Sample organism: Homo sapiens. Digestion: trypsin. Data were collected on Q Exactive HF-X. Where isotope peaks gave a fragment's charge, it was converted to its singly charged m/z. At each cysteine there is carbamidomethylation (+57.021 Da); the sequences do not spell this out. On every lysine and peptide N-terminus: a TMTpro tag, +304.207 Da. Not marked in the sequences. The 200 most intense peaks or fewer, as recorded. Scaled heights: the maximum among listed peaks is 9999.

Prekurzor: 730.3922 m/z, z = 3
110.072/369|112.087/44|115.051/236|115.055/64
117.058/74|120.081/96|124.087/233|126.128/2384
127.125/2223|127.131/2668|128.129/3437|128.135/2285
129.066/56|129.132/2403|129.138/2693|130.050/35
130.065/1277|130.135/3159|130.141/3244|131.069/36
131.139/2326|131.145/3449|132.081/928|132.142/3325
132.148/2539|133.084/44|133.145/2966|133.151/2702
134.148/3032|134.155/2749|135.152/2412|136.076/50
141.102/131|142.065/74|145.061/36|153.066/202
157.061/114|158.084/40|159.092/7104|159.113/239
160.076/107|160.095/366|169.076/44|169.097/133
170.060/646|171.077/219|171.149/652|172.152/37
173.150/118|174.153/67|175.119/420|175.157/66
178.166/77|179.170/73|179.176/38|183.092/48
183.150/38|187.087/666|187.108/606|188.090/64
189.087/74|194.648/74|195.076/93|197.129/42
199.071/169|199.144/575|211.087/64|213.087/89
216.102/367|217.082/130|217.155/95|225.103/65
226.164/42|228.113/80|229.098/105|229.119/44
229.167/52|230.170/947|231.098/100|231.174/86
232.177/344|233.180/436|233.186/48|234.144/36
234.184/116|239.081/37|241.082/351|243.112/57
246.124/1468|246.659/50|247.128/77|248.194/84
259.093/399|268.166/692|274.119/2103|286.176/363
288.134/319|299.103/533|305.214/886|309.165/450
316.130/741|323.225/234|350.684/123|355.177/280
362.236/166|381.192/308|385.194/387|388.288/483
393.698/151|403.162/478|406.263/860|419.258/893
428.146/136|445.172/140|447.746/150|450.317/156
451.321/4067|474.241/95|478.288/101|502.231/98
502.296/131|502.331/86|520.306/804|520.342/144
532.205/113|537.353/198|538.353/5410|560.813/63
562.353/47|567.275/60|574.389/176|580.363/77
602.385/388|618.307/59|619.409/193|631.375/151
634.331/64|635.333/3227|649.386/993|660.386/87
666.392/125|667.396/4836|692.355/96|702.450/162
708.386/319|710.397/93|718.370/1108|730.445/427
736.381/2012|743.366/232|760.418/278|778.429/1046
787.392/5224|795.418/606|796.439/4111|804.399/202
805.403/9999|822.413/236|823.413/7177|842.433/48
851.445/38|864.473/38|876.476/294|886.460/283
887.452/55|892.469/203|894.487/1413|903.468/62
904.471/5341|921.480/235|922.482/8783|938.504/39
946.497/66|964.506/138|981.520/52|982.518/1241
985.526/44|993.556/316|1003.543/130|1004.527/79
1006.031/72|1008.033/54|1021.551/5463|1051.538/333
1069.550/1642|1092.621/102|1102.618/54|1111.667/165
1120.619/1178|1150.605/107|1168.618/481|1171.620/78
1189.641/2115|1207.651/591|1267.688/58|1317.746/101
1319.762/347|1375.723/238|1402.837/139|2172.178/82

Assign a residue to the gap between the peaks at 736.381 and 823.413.
The gap equals 87.032 and corresponds to serine (S), which has a residue mass of 87.032.

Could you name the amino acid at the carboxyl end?
K, lysine.

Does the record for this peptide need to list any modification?
No, none.

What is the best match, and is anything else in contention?
1. NTDTSVVVSWEESK (prob. 99%)

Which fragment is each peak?
y1 at 451.32, y1^2 at 226.16, y2 at 538.35, y3 at 667.40, y4 at 796.44, y5 at 982.52, y6 at 1069.55, y7 at 1168.62, y8 at 1267.69, b1 at 419.26, b2 at 520.31, b3 at 635.33, b4 at 736.38, b5 at 823.41, b6 at 922.48, b7 at 1021.55, b8 at 1120.62, b9 at 1207.65, y2-H2O at 520.34, y3-H2O at 649.39, y4-H2O at 778.43, y5-H2O at 964.51, y6-H2O at 1051.54, y7-H2O at 1150.61, b2-H2O at 502.30, b3-NH3 at 618.31, b4-H2O at 718.37, b5-H2O at 805.40, b6-H2O at 904.47, b7-H2O at 1003.54, b7-NH3 at 1004.53, b8-H2O at 1102.62, b9-H2O at 1189.64, b10-H2O at 1375.72, a4 at 708.39, a5 at 795.42, a6 at 894.49, a7 at 993.56, a8 at 1092.62, internal-SV-CO at 159.11, internal-SV-H2O at 169.10, internal-TS-H2O at 171.08, internal-VV-CO at 171.15, internal-SV at 187.11, internal-TS at 189.09, internal-TD-H2O at 199.07, internal-VV at 199.14, internal-TD at 217.08, internal-EE-CO at 231.10, internal-EE-H2O at 241.08, internal-SW-CO at 246.12, internal-EE at 259.09, internal-SVV-H2O at 268.17, internal-SW at 274.12, internal-SVV at 286.18, internal-WE-CO at 288.13, internal-WE at 316.13, internal-SWE at 403.16, internal-WEE at 445.17, internal-VSWE at 502.23, internal-SWEE at 532.21, immonium W at 159.09, cleaved tag at 305.21, reporter at 126.13, reporter at 127.13, reporter at 127.13, reporter at 128.13, reporter at 128.14, reporter at 129.13, reporter at 129.14, reporter at 130.14, reporter at 130.14, reporter at 131.14, reporter at 131.15, reporter at 132.14, reporter at 132.15, reporter at 133.15, reporter at 133.15, reporter at 134.15, reporter at 134.16, reporter at 135.15, immonium W iso1 at 160.10, internal-VV-CO iso1 at 172.15, internal-SW-CO iso1 at 247.13

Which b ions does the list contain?
b1, b2, b3, b4, b5, b6, b7, b8 and b9.

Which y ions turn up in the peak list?
y1, y2, y3, y4, y5, y6, y7 and y8.